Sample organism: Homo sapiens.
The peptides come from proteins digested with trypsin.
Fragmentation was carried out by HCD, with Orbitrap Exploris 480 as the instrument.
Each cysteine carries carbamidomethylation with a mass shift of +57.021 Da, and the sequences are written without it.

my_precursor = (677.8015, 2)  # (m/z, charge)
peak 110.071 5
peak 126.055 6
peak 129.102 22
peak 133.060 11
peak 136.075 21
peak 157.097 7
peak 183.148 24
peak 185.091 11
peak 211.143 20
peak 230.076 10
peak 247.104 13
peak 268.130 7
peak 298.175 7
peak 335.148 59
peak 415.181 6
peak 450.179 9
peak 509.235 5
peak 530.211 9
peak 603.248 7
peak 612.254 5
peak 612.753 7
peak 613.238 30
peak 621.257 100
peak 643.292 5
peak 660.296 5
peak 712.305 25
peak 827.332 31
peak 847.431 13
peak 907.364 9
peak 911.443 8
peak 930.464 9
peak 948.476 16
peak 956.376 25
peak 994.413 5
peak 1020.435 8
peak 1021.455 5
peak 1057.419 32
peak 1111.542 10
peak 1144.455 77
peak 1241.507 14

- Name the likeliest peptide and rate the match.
  LPSTEDVYDCR - firm

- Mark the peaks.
  335.15 → y_2 +CR
450.18 → y_3 +D
613.24 → y_4 +Y
712.31 → y_5 +V
827.33 → y_6 +D
956.38 → y_7 +E
1057.42 → y_8 +T
1144.46 → y_9 +S
1241.51 → y_10 +P
621.26 → y_10^2+
211.14 → b_2 +LP
298.18 → b_3 +S
643.29 → b_6 +TED
612.25 → y_10-18^2+
183.15 → a_2
157.10 → int. PS-28
185.09 → int. PS
415.18 → int. PSTE
530.21 → int. PSTED
136.08 → immonium Y
612.75 → y_10-18^2+ isotope

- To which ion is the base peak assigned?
  The signal at m/z 621.257 corresponds to y_10^2+, namely the last 10 residues (PSTEDVYDCR), charge 2+.

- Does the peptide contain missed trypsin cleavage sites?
  No.